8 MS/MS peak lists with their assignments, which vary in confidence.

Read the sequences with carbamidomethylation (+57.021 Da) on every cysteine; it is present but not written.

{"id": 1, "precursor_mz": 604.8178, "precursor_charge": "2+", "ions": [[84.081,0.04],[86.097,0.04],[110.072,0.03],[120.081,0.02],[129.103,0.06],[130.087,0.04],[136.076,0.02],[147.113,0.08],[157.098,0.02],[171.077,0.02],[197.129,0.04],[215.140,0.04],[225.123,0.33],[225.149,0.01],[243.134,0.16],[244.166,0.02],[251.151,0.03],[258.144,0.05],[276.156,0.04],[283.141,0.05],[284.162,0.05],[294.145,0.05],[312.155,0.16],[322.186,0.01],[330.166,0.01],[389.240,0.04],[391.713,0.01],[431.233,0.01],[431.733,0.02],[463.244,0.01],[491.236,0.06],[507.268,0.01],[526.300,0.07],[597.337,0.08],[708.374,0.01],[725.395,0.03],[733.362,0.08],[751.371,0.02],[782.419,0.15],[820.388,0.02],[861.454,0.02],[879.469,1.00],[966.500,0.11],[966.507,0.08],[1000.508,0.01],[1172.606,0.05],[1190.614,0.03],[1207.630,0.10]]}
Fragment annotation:
| m/z | ion |
|---|---|
| 147.113 | y1 |
| 276.156 | y2 |
| 389.240 | y3 |
| 526.300 | y4 |
| 597.337 | y5 |
| 725.395 | y6 |
| 782.419 | y7 |
| 391.713 | y7^2 |
| 879.469 | y8 |
| 966.500 | y9 |
| 243.134 | b2 |
| 330.166 | b3 |
| 820.388 | b8 |
| 129.103 | y1-18 |
| 130.087 | y1-17 |
| 258.144 | y2-18 |
| 708.374 | y6-17 |
| 861.454 | y8-18 |
| 431.233 | y8-18^2 |
| 225.123 | b2-18 |
| 312.155 | b3-18 |
| 215.140 | a2 |
| 251.151 | internal HL |
| 283.141 | internal PGQ |
| 322.186 | internal AHL |
| 491.236 | internal PGQAH |
| 84.081 | imm K-17 |
| 86.097 | imm L/I |
| 110.072 | imm H |
Best match: (+27.99)-LTSPGQAHLEK
Assignment confidence: 85%
Not ruled out: LT(+27.99)SPGQAHLEK (5%)
The doubt is over which residue is modified.

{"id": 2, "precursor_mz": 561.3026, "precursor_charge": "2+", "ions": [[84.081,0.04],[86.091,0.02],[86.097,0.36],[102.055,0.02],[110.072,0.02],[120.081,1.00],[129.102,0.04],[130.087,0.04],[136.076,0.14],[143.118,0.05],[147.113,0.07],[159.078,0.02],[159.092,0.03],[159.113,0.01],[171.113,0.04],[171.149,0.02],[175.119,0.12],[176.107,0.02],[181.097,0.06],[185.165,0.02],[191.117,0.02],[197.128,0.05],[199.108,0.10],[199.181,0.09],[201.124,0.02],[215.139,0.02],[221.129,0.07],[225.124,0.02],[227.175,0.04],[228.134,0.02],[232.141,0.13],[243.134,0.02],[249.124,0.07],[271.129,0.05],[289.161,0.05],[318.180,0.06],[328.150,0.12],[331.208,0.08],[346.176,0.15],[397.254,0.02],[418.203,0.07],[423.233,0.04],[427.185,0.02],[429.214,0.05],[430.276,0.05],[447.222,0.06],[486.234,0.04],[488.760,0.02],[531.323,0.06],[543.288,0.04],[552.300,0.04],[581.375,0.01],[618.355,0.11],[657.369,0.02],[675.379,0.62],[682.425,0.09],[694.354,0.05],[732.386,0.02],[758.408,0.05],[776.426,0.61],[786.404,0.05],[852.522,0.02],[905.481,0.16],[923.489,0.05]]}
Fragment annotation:
| m/z | ion |
|---|---|
| 175.119 | y1 |
| 232.141 | y2 |
| 331.208 | y3 |
| 430.276 | y4 |
| 531.323 | y5 |
| 618.355 | y6 |
| 675.379 | y7 |
| 776.426 | y8 |
| 923.489 | y9 |
| 199.108 | b2 |
| 346.176 | b3 |
| 447.222 | b4 |
| 657.369 | y7-18 |
| 758.408 | y8-18 |
| 905.481 | y9-18 |
| 488.760 | y10-18^2 |
| 181.097 | b2-18 |
| 429.214 | b4-18 |
| 486.234 | b5-18 |
| 171.113 | a2 |
| 318.180 | a3 |
| 552.300 | precursor-18^2 |
| 159.078 | internal TG |
| 201.124 | internal TV |
| 221.129 | internal FT-28 |
| 249.124 | internal FT |
| 120.081 | imm F |
Best match: (+27.99)-VAFTGSTVVGR
Assignment confidence: 90%

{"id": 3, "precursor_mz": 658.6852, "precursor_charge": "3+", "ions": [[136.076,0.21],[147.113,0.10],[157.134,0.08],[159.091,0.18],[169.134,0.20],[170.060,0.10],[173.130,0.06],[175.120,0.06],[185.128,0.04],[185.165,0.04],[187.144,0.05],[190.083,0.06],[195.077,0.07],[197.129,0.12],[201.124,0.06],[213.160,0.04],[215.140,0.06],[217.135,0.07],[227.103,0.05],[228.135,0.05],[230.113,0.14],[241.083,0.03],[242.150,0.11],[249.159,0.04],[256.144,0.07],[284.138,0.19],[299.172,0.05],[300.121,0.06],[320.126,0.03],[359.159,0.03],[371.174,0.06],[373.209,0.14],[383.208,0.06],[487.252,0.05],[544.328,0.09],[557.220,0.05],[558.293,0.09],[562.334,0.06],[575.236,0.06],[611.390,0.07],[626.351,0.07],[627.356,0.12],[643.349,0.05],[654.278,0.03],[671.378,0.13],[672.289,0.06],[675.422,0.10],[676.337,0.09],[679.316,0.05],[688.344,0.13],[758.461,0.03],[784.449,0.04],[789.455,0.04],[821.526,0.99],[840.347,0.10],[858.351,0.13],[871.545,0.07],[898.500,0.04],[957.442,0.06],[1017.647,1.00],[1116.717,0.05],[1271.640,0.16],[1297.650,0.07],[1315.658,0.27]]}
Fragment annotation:
| m/z | ion |
|---|---|
| 147.113 | y1 |
| 688.344 | y6 |
| 228.135 | b3 |
| 299.172 | b4 |
Best match: AGVAIM(+15.99)ALGTLAEAPNCGLK with an M+1 precursor
Assignment confidence: 30%

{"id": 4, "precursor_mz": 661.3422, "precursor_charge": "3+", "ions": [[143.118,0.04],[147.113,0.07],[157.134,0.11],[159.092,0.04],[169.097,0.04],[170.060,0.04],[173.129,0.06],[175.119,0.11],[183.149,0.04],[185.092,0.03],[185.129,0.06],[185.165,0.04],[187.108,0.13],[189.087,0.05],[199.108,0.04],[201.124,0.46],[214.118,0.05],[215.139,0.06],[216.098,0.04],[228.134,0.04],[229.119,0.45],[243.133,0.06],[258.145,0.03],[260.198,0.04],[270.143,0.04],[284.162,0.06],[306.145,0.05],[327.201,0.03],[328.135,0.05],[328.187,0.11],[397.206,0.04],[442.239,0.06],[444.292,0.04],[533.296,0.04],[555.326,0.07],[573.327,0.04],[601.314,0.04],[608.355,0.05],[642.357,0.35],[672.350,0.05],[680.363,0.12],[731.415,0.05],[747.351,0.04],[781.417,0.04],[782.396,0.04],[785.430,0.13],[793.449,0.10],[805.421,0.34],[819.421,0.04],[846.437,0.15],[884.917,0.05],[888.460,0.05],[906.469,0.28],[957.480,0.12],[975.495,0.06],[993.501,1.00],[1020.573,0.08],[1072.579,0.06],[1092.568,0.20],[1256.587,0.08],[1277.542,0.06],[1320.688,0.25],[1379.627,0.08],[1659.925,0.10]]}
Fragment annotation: no assignments
Best match: unassigned

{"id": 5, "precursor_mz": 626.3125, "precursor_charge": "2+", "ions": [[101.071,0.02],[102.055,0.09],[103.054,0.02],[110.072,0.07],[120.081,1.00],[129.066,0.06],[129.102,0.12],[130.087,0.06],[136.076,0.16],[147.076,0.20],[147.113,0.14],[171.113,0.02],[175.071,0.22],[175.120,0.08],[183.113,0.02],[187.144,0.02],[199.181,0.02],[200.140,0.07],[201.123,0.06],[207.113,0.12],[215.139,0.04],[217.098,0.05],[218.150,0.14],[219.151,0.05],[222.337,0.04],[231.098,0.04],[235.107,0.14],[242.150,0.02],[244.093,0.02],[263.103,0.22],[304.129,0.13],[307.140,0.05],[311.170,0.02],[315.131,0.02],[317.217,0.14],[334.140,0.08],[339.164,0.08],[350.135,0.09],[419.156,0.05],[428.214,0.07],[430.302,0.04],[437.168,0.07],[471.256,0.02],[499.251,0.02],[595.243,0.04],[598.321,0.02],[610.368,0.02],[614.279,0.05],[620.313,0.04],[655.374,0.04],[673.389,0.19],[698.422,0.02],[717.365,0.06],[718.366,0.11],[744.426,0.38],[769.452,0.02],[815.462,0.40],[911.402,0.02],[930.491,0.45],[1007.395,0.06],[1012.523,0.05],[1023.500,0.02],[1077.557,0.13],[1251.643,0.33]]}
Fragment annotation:
| m/z | ion |
|---|---|
| 147.113 | y1 |
| 218.150 | y2 |
| 317.217 | y3 |
| 430.302 | y4 |
| 673.389 | y6 |
| 744.426 | y7 |
| 815.462 | y8 |
| 930.491 | y9 |
| 1077.557 | y10 |
| 175.071 | b2 |
| 437.168 | b4 |
| 129.102 | y1-18 |
| 130.087 | y1-17 |
| 200.140 | y2-18 |
| 201.123 | y2-17 |
| 655.374 | y6-18 |
| 304.129 | b3-18 |
| 419.156 | b4-18 |
| 147.076 | a2 |
| 171.113 | internal VA |
| 207.113 | internal SF-28 |
| 217.098 | internal SF-18 |
| 235.107 | internal SF |
| 242.150 | internal QI |
| 244.093 | internal S(+27.99)Q |
| 263.103 | internal FD |
| 315.131 | internal AS(+27.99)Q |
| 334.140 | internal FDA |
| 350.135 | internal SFD |
| 428.214 | internal AS(+27.99)QI |
| 101.071 | imm Q |
| 120.081 | imm F |
| 219.151 | y2 isotope |
Best match: SSFDAAS(+27.99)QIVAK
Assignment confidence: 90%

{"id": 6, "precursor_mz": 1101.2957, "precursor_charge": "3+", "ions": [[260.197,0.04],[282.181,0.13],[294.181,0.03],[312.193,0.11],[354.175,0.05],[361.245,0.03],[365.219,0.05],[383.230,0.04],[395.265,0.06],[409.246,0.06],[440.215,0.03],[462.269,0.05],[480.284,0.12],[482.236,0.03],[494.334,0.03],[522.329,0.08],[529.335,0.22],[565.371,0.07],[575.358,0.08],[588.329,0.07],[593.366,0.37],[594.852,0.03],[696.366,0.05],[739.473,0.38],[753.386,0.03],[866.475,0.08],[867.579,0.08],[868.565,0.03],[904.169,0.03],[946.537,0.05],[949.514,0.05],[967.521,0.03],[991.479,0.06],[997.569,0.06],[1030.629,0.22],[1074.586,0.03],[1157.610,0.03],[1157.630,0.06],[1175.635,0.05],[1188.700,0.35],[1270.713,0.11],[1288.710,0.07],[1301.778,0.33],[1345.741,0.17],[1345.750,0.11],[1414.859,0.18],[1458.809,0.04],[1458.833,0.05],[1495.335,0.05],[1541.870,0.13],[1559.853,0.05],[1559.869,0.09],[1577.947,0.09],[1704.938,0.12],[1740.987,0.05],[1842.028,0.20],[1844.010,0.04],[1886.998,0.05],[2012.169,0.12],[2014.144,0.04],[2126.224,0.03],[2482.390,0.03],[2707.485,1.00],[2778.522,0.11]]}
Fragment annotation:
| m/z | ion |
|---|---|
| 260.197 | y2 |
| 361.245 | y3 |
| 529.335 | y5 |
| 739.473 | y7 |
| 867.579 | y8 |
| 1030.629 | y9 |
| 1188.700 | y11 |
| 594.852 | y11^2 |
| 1301.778 | y12 |
| 1414.859 | y13 |
| 1577.947 | y14 |
| 1740.987 | y15 |
| 1842.028 | y16 |
| 2012.169 | y18 |
| 2482.390 | y22 |
| 2707.485 | y25 |
| 2778.522 | y26 |
| 312.193 | b3 |
| 409.246 | b4 |
| 522.329 | b5 |
| 593.366 | b6 |
| 946.537 | b10 |
| 1074.586 | b11 |
| 1175.635 | b12 |
| 1288.710 | b13 |
| 1345.750 | b14 |
| 1458.833 | b15 |
| 1559.869 | b16 |
| 997.569 | y18-18^2 |
| 1345.741 | y25-17^2 |
| 294.181 | b3-18 |
| 575.358 | b6-18 |
| 1157.630 | b12-18 |
| 1270.713 | b13-18 |
| 1541.870 | b16-18 |
| 1704.938 | b17-18 |
| 494.334 | a5 |
| 565.371 | a6 |
| 282.181 | internal PLA |
| 354.175 | internal PGAQ |
| 383.230 | internal TPLA |
| 440.215 | internal YYL |
| 480.284 | internal PTPLA |
| 482.236 | internal PGAQQ |
Best match: LPTPLAPGAQQTLGITYYLLSAYKPLPATIK with an M+2 precursor
Assignment confidence: 95%

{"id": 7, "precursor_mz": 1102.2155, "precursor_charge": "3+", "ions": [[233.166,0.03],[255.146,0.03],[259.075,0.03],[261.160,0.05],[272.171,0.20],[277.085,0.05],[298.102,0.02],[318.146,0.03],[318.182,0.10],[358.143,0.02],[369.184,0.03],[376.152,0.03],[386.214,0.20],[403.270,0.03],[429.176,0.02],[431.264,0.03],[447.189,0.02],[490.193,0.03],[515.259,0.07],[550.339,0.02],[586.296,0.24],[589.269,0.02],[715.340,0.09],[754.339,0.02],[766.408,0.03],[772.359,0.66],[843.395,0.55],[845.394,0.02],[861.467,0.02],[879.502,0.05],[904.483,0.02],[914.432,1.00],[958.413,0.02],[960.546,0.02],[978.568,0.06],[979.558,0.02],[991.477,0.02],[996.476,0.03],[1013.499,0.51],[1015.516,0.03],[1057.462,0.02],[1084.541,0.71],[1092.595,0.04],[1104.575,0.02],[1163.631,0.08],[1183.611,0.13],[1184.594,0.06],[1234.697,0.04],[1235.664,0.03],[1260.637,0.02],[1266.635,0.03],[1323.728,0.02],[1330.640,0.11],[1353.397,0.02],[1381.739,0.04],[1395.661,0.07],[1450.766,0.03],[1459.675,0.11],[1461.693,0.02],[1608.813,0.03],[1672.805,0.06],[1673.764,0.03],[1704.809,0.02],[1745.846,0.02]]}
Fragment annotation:
| m/z | ion |
|---|---|
| 272.171 | y2 |
| 386.214 | y3 |
| 515.259 | y4 |
| 586.296 | y5 |
| 715.340 | y6 |
| 772.359 | y7 |
| 843.395 | y8 |
| 914.432 | y9 |
| 1013.499 | y10 |
| 1084.541 | y11 |
| 1183.611 | y12 |
| 1330.640 | y13 |
| 1459.675 | y14 |
| 1672.805 | y17 |
| 261.160 | b2 |
| 318.182 | b3 |
| 431.264 | b4 |
| 766.408 | b7 |
| 879.502 | b8 |
| 978.568 | b9 |
| 1092.595 | b10 |
| 1163.631 | b11 |
| 1234.697 | b12 |
| 1381.739 | b13 |
| 255.146 | y2-17 |
| 369.184 | y3-17 |
| 754.339 | y7-18 |
| 996.476 | y10-17 |
| 1266.635 | y13-64 |
| 960.546 | b9-18 |
| 1450.766 | b14-18 |
| 233.166 | a2 |
| 403.270 | a4 |
| 259.075 | internal EM(+15.99)-18 |
| 277.085 | internal EM(+15.99) |
| 318.146 | internal M(+15.99)VA |
| 358.143 | internal VEM(+15.99)-18 |
| 376.152 | internal VEM(+15.99) |
| 447.189 | internal EM(+15.99)VA |
Best match: FLGLFSTLVNAAFSYGGVEM(+15.99)VAVAAGEAENPR with an M+1 precursor
Assignment confidence: 99%

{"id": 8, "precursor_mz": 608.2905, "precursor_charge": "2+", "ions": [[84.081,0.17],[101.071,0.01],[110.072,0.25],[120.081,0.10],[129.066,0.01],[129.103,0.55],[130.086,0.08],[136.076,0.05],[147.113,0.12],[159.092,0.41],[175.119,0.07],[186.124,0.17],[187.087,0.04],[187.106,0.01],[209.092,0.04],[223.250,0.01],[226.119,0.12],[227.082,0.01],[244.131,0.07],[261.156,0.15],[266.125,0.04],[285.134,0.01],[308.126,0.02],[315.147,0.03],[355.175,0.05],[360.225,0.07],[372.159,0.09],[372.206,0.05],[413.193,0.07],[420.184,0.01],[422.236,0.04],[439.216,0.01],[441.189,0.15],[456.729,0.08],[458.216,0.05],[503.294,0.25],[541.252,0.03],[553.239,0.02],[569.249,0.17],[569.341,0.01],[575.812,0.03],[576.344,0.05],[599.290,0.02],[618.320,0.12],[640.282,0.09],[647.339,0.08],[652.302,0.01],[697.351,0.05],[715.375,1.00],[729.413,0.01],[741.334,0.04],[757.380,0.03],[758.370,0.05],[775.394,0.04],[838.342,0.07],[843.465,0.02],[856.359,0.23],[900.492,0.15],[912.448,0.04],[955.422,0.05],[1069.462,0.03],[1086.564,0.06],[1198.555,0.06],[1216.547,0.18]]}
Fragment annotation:
| m/z | ion |
|---|---|
| 147.113 | y1 |
| 261.156 | y2 |
| 360.225 | y3 |
| 647.339 | y6 |
| 775.394 | y7 |
| 912.448 | y8 |
| 456.729 | y8^2 |
| 441.189 | b3 |
| 569.249 | b4 |
| 640.282 | b5 |
| 741.334 | b6 |
| 856.359 | b7 |
| 955.422 | b8 |
| 1069.462 | b9 |
| 129.103 | y1-18 |
| 130.086 | y1-17 |
| 244.131 | y2-17 |
| 458.216 | y4-17 |
| 757.380 | y7-18 |
| 758.370 | y7-17 |
| 838.342 | b7-18 |
| 129.066 | a1 |
| 413.193 | a3 |
| 541.252 | a4 |
| 599.290 | precursor-18^2 |
| 84.081 | imm K-17 |
| 101.071 | imm Q |
| 110.072 | imm H |
| 120.081 | imm F |
Best match: (+27.99)-QFHQATDVNK
Assignment confidence: 90%

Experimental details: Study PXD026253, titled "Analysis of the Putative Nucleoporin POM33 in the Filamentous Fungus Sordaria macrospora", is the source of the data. Sample origin: Sordaria macrospora. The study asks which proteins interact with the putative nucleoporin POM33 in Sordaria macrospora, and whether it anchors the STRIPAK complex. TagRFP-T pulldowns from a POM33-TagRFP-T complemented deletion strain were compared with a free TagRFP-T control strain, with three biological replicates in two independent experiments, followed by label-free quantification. Digestion: trypsin. Mass spectrometer: Q Exactive HF. The software merged each recognised isotope cluster into one peak at charge 1.